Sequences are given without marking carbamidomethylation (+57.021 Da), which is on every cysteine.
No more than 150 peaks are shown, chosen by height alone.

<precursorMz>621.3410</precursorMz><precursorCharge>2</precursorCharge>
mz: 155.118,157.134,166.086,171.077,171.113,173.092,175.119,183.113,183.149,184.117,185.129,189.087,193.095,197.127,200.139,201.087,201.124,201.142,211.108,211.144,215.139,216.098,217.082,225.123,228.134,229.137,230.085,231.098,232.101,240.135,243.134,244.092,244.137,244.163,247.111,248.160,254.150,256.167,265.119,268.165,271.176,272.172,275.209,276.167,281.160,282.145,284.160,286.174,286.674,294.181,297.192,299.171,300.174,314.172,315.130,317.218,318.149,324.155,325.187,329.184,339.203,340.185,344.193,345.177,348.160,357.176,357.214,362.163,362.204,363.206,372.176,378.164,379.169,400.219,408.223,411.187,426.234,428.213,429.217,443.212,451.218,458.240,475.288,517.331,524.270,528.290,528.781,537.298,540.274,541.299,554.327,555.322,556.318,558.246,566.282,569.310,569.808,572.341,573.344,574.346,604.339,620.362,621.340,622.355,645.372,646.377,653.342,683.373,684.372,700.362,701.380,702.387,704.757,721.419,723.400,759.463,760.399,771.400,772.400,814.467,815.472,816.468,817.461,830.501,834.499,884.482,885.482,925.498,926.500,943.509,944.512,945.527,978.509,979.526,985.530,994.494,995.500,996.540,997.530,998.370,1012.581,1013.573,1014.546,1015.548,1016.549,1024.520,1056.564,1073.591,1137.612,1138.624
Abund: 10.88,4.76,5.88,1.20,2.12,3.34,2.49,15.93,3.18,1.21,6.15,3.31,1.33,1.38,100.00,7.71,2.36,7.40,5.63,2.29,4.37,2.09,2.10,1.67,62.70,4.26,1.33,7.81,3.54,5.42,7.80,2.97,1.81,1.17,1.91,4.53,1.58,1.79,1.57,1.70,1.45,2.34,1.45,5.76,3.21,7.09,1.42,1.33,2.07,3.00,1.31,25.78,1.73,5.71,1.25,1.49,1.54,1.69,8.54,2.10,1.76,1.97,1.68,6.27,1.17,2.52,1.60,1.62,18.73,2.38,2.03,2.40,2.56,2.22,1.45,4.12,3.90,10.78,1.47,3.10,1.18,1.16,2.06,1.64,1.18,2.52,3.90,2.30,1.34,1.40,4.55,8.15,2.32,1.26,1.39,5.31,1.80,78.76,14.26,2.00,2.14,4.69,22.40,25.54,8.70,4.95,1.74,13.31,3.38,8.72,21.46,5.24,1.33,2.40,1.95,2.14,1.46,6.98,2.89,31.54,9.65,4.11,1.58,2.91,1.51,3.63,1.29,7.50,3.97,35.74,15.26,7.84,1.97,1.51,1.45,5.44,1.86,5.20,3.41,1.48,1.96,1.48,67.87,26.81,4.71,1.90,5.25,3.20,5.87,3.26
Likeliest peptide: NLAELEPINTK
Conf.: 99%
Other candidates: none close
Modifications: none | Mass error: +0.9 ppm | Intensity explained: 72% | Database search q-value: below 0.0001 | Taxon: Aquifex aeolicus | Neutral mass: 1240.667 Da | Order not shown by the fragments: N1-L2, T10-K11
Explained peaks: 157.13 is internal LA-CO; 173.09 is internal AE-CO; 183.15 is internal PI-CO; 185.13 is internal LA; 200.14 is a2; 201.09 is internal AE; 201.14 is a2 M+1; 211.11 is b2-NH3; 211.14 is internal PI; 215.14 is internal EL-CO; 216.10 is internal NT; 225.12 is internal EL-H2O; 228.13 is b2; 229.14 is b2 M+1; 243.13 is internal EL; 244.14 is internal EL M+1; 248.16 is y2; 271.18 is a3; 281.16 is b3-H2O; 282.15 is b3-NH3; 286.67 is y5²⁺; 299.17 is b3; 300.17 is b3 M+1; 314.17 is internal LAE; 325.19 is internal PIN; 329.18 is internal INT; 340.19 is internal LEP; 344.19 is y3-H2O; 345.18 is y3-NH3; 362.20 is y3; 363.21 is y3 M+1; 372.18 is internal ELE; 400.22 is a4; 411.19 is b4-NH3; 426.23 is internal PINT; 428.21 is b4; 429.22 is b4 M+1; 443.21 is internal AELE; 475.29 is y4; 524.27 is b5-NH3; 541.30 is b5; 554.33 is y5-H2O; 572.34 is y5; 573.34 is y5 M+1; 574.35 is y5 M+2; 621.34 is parent²⁺; 683.37 is y6-H2O; 684.37 is y6-H2O M+1; 701.38 is y6; 702.39 is y6 M+1; 814.47 is y7; 815.47 is y7 M+1; 816.47 is y7 M+2; 925.50 is y8-H2O; 926.50 is y8-H2O M+1; 943.51 is y8; 944.51 is y8 M+1; 996.54 is y9-H2O; 1014.55 is y9; 1015.55 is y9 M+1; 1016.55 is y9 M+2

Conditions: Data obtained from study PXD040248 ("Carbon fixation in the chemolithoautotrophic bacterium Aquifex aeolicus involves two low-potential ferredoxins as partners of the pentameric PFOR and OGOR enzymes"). The sample analysed here came from Aquifex aeolicus. Recorded for this sample: strain: VF5; material: cells; medium: SME mineral medium with thiosulfate under H2/CO2; time: late exponential phase; extract: total protein extract (5% SDS), S-Trap digestion. For digestion, trypsin was used. For these measurements the instrument was Q Exactive and fragmentation was done by HCD.